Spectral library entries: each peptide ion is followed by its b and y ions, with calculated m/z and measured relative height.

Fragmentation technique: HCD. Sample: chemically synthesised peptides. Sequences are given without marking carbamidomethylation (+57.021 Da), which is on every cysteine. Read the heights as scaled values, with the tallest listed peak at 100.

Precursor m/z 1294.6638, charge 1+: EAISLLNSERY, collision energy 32
Peak: 201.087 / 10 b2
Peak: 314.171 / 22 b3
Peak: 338.182 / 100 y2
Peak: 401.203 / 43 b4
Peak: 467.225 / 22 y3
Peak: 514.287 / 51 b5
Peak: 554.257 / 26 y4
Peak: 627.371 / 23 b6
Peak: 668.300 / 17 y5
Peak: 741.414 / 10 b7
Peak: 781.384 / 17 y6
Peak: 828.446 / 10 b8
Peak: 894.468 / 18 y7
Peak: 981.500 / 14 y8
Peak: 1094.584 / 9 y9
Peak: 1113.590 / 82 b10
Peak: 1165.621 / 67 y10

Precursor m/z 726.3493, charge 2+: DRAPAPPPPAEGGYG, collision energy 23
Peak: 239.103 / 18 y2
Peak: 272.135 / 3 b2
Peak: 296.124 / 4 y3
Peak: 343.172 / 5 b3
Peak: 353.146 / 8 y4
Peak: 353.188 / 5 b7++
Peak: 401.714 / 8 b8++
Peak: 450.240 / 4 b9++
Peak: 482.188 / 6 y5
Peak: 485.759 / 5 b10++
Peak: 511.262 / 100 b5
Peak: 550.280 / 9 b11++
Peak: 578.791 / 12 b12++
Peak: 607.302 / 42 b13++
Peak: 608.315 / 22 b6
Peak: 650.278 / 8 y7
Peak: 688.833 / 28 b14++
Peak: 705.368 / 19 b7
Peak: 747.331 / 20 y8
Peak: 802.421 / 8 b8
Peak: 844.384 / 16 y9
Peak: 941.436 / 57 y10
Peak: 970.510 / 10 b10
Peak: 1099.553 / 13 b11
Peak: 1109.526 / 2 y12
Peak: 1156.575 / 5 b12
Peak: 1180.563 / 1 y13
Peak: 1213.596 / 17 b13

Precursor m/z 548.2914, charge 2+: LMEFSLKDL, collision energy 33
Peak: 132.102 / 7 y1
Peak: 245.132 / 63 b2
Peak: 247.129 / 16 y2
Peak: 374.174 / 26 b3
Peak: 375.224 / 81 y3
Peak: 482.744 / 4 b8++
Peak: 488.308 / 22 y4
Peak: 491.749 / 4 y8++
Peak: 575.340 / 40 y5
Peak: 721.359 / 10 b6
Peak: 722.408 / 57 y6
Peak: 851.451 / 100 y7
Peak: 964.481 / 10 b8
Peak: 982.491 / 49 y8